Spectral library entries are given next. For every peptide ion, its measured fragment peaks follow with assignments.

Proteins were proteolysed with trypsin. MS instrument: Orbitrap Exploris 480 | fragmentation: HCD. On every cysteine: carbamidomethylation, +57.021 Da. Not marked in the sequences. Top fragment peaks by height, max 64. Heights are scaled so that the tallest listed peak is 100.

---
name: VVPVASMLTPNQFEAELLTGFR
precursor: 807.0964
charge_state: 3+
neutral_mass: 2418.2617
mz: [101.071, 102.055, 104.053, 110.072, 120.081, 129.103, 136.075, 147.113, 159.092, 169.134, 171.150, 175.120, 183.113, 197.129, 199.145, 200.139, 201.124, 212.104, 228.135, 240.098, 244.167, 245.133, 268.166, 299.173, 340.165, 379.210, 480.258, 486.237, 593.341, 599.321, 665.349, 682.359, 700.373, 706.429, 729.383, 761.388, 767.897, 785.409, 789.390, 802.898, 803.412, 824.442, 830.421, 831.434, 835.468, 906.507, 908.468, 915.477, 916.560, 929.470, 941.508, 982.014, 982.507, 1030.594, 1035.548, 1039.064, 1039.533, 1096.068, 1096.552, 1107.560, 1158.687, 1182.617, 1521.771, 1522.785]
int: [36, 36, 21, 18, 100, 88, 44, 20, 44, 19, 34, 28, 20, 28, 30, 66, 20, 29, 48, 19, 30, 17, 22, 17, 29, 30, 49, 19, 42, 29, 26, 18, 39, 30, 21, 39, 16, 28, 17, 23, 25, 27, 18, 21, 38, 56, 17, 25, 16, 17, 17, 17, 34, 24, 54, 27, 33, 34, 33, 18, 36, 36, 21, 22]
ion: ["immonium Q", "immonium E", "immonium M", null, "immonium F", null, null, null, null, null, "a2+", "y1+", null, null, "b2+", null, null, null, null, null, null, null, "int PVA", null, "int PNQ", "y3+", "y4+", "int PVASM", "y5+", "int PVASML", null, null, null, "y6+", null, "y13++", null, null, null, null, null, null, null, null, "y7+", "y8+", null, null, null, null, null, null, null, null, "y9+", null, null, null, null, null, null, "y10+", "y13+", "y13+ M+1"]
P(correct): 99%

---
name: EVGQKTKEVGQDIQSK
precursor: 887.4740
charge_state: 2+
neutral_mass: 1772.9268
mz: [101.071, 129.102, 147.113, 186.088, 201.123, 211.108, 229.118, 234.145, 240.134, 285.156, 297.156, 314.183, 344.193, 345.177, 362.204, 396.188, 414.199, 475.287, 542.294, 590.314, 625.330, 641.320, 643.341, 650.334, 680.874, 706.876, 715.388, 718.370, 736.397, 744.905, 753.419, 761.900, 770.903, 771.420, 773.417, 775.395, 805.412, 814.419, 822.950, 823.441, 823.928, 865.455, 869.465, 869.956, 874.465, 878.468, 879.452, 882.471, 900.479, 981.538, 999.545, 1003.505, 1056.568, 1131.604, 1184.627, 1214.640, 1232.649, 1281.647, 1282.670, 1299.656, 1360.742, 1394.737, 1412.741, 1540.798]
int: [2, 7, 2, 5, 4, 2, 3, 9, 2, 4, 2, 2, 4, 4, 11, 3, 5, 14, 2, 5, 3, 2, 5, 3, 5, 3, 2, 2, 2, 2, 2, 2, 8, 9, 18, 15, 3, 6, 9, 9, 3, 2, 6, 12, 9, 100, 14, 3, 5, 3, 11, 10, 2, 9, 4, 2, 17, 3, 2, 11, 7, 2, 9, 4]
ion: ["immonium Q", "y1-H2O+", "y1+", "int GQ", "a2+", "b2-H2O+", "b2+", "y2+", null, "int VGQ", null, "int GQK", "y3-H2O+", "y3-NH3+", "y3+", "b4-H2O+", "b4+", "y4+", "b5+", "y5+", "b6-H2O+", "b12-H2O++", "b6+", "b12++", "y12++", "b13++", null, "y6+", "y13-NH3++", "y13++", "b7-H2O+", "b14-H2O++", "b14++", null, "y14++", "y7+", "b15-H2O++", "b15++", "y15++", null, null, null, null, null, "y8+", "precursor-H2O++", null, "b8-H2O+", "b8+", "b9-H2O+", "b9+", "y9+", "b10+", "y10+", "b11+", "y11-H2O+", "y11+", "b12-H2O+", null, "b12+", "y12+", "b13-H2O+", "b13+", "b14+"]
P(correct): 99%

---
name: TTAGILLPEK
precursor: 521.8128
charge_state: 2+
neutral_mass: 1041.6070
mz: [101.071, 102.055, 110.072, 112.076, 120.081, 129.103, 130.087, 134.045, 136.076, 143.118, 145.098, 147.077, 147.113, 157.097, 159.077, 171.114, 173.092, 173.129, 175.107, 185.092, 185.165, 187.144, 197.129, 200.139, 201.124, 203.103, 207.112, 211.107, 212.103, 226.118, 227.103, 228.134, 230.114, 242.151, 248.071, 256.129, 276.158, 283.141, 284.197, 294.145, 331.164, 354.180, 355.242, 373.209, 375.204, 390.210, 416.251, 437.184, 444.239, 451.231, 486.294, 489.279, 490.794, 557.310, 588.352, 599.379, 644.340, 689.402, 712.463, 733.356, 769.484, 807.398, 840.520, 941.571]
int: [9, 14, 17, 6, 27, 41, 46, 9, 22, 8, 7, 9, 18, 23, 8, 5, 7, 15, 61, 41, 6, 4, 4, 5, 6, 45, 9, 5, 6, 4, 10, 23, 5, 8, 7, 21, 5, 5, 7, 33, 7, 6, 11, 100, 5, 6, 4, 11, 4, 5, 21, 19, 18, 6, 12, 29, 5, 6, 9, 5, 47, 7, 83, 7]
ion: [null, "immonium E", null, null, null, "y1-H2O+", "y1-NH3+", null, null, "int GI-CO", "int TA-CO", null, "y1+", null, null, "int GI", "int TA", null, "a2+", "b2-H2O+", null, null, null, null, null, "b2+", null, null, "int TAG-H2O", null, "int PE", null, "int TAG", "int AGI", null, "b3-H2O+", "y2+", null, "int GIL", null, "b4+", null, null, "y3+", null, null, null, null, null, null, "y4+", null, null, null, null, "y5+", null, null, "y6+", null, "y7+", null, "y8+", "y9+"]
P(correct): 99%

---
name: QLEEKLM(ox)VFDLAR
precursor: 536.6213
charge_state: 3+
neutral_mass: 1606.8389
mz: [101.071, 102.055, 104.053, 110.072, 120.081, 129.066, 129.103, 130.065, 136.076, 147.113, 159.092, 173.129, 175.120, 185.165, 196.145, 197.129, 200.139, 201.124, 214.156, 225.124, 240.133, 242.150, 246.157, 327.130, 359.242, 403.725, 423.196, 436.217, 437.186, 465.250, 466.188, 471.263, 474.268, 488.294, 509.285, 530.618, 554.814, 567.239, 610.325, 611.307, 612.321, 619.336, 621.338, 631.308, 638.275, 642.853, 651.859, 665.850, 666.351, 674.852, 683.857, 706.381, 720.406, 724.388, 740.403, 751.354, 803.444, 858.440, 865.409, 867.443, 871.428, 916.528, 970.501, 980.532]
int: [18, 24, 11, 11, 45, 7, 53, 46, 13, 7, 21, 7, 20, 8, 11, 49, 7, 13, 20, 12, 9, 10, 6, 7, 26, 14, 7, 6, 9, 6, 7, 6, 37, 9, 26, 100, 18, 31, 12, 8, 7, 15, 56, 6, 24, 10, 7, 6, 7, 28, 25, 6, 33, 13, 8, 7, 12, 8, 6, 13, 13, 6, 6, 8]
ion: ["a1+", "immonium E", "immonium M", null, "immonium F", null, null, null, null, null, null, null, "y1+", null, null, null, null, null, "a2+", "b2-NH3+", null, "b2+", "y2+", null, "y3+", null, null, "b7-NH3++", null, null, null, null, "y4+", "int KLM(ox)V", null, "precursor-H2O+++", "y9++", null, "b5-H2O+", "b5-NH3+", null, "y10++", "y5+", null, null, null, "y11-CH4SO++", null, null, "y11-H2O++", "y11++", null, "y6+", "b6-NH3+", "y12++", null, "y7-CH4SO+", null, null, "y7+", "b7-NH3+", "y8-CH4SO+", "b8-NH3+", "y8+"]
P(correct): 99%

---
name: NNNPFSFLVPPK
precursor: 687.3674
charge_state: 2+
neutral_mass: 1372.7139
mz: [114.623, 120.081, 129.103, 130.087, 147.113, 184.072, 195.041, 195.113, 201.099, 211.083, 212.067, 217.134, 226.155, 229.093, 244.166, 245.128, 298.116, 308.097, 309.083, 323.207, 325.124, 326.110, 332.161, 341.219, 343.137, 440.288, 479.231, 516.301, 553.370, 556.297, 559.223, 564.317, 570.233, 573.320, 592.314, 640.239, 663.385, 670.338, 672.295, 673.385, 678.856, 689.330, 691.382, 700.440, 706.357, 769.298, 786.327, 787.307, 787.470, 788.458, 804.326, 805.432, 806.422, 851.955, 900.394, 917.419, 934.555, 998.473, 999.467, 1016.487, 1031.594, 1033.527, 1145.638, 1270.648]
int: [1, 2, 3, 1, 3, 7, 3, 1, 3, 2, 15, 2, 1, 37, 13, 1, 2, 1, 6, 3, 2, 9, 1, 100, 10, 5, 2, 7, 2, 3, 1, 2, 1, 1, 6, 1, 1, 1, 1, 1, 2, 1, 10, 3, 2, 2, 1, 1, 6, 3, 1, 3, 1, 3, 3, 3, 4, 1, 1, 3, 33, 1, 7, 8]
ion: [null, "immonium F", "y1-H2O+", "y1-NH3+", "y1+", null, null, "int PP", "a2+", "b2-H2O+", "b2-NH3+", "int PF-CO", "y2-H2O+", "b2+", "y2+", "int PF", null, null, null, "y3-H2O+", "b3-H2O+", "b3-NH3+", "int PFS", "y3+", "b3+", "y4+", "int PFSF", "y9++", "y5+", null, null, "y10-H2O++", "b5-NH3+", "y10++", "int PFSFL", null, null, null, null, null, "precursor-NH3++", null, "int PFSFLV", "y6+", null, null, null, null, "y7+", null, "b7-NH3+", null, null, null, null, "b8-NH3+", null, null, null, "b9-NH3+", "y9+", null, "y10+", null]
P(correct): 99%

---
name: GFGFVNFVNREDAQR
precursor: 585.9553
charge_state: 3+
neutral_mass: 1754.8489
mz: [101.071, 102.055, 105.066, 110.072, 120.081, 129.103, 130.087, 136.076, 147.113, 157.097, 157.134, 169.134, 173.128, 175.120, 177.103, 185.093, 185.165, 187.144, 197.129, 201.124, 205.098, 216.098, 233.132, 233.165, 242.150, 261.126, 261.159, 262.119, 407.209, 479.248, 514.267, 528.761, 535.768, 541.788, 567.787, 568.282, 571.308, 572.300, 576.297, 576.792, 577.285, 578.315, 579.960, 580.321, 624.809, 674.342, 679.359, 684.380, 708.378, 716.352, 747.883, 769.378, 770.379, 776.388, 811.399, 813.411, 821.437, 910.469, 912.486, 934.486, 966.466, 969.509, 970.497, 985.517]
int: [25, 23, 9, 25, 95, 77, 10, 34, 16, 16, 8, 9, 17, 22, 58, 8, 9, 19, 10, 18, 20, 12, 16, 21, 10, 9, 49, 14, 41, 11, 8, 10, 10, 11, 12, 14, 22, 9, 13, 21, 23, 22, 8, 11, 30, 44, 9, 9, 9, 14, 19, 8, 14, 100, 11, 76, 9, 11, 12, 12, 11, 10, 9, 10]
ion: ["immonium Q", "immonium E", null, null, "immonium F", null, null, null, null, null, null, null, null, "y1+", "a2+", null, null, null, null, null, "b2+", null, null, null, null, null, null, "b3+", null, null, null, null, null, null, "y9++", null, null, null, null, null, null, null, "precursor-H2O+++", null, "y10++", "y11++", null, null, null, null, "y12++", null, null, "y13++", null, null, null, null, null, null, null, null, null, null]
P(correct): 99%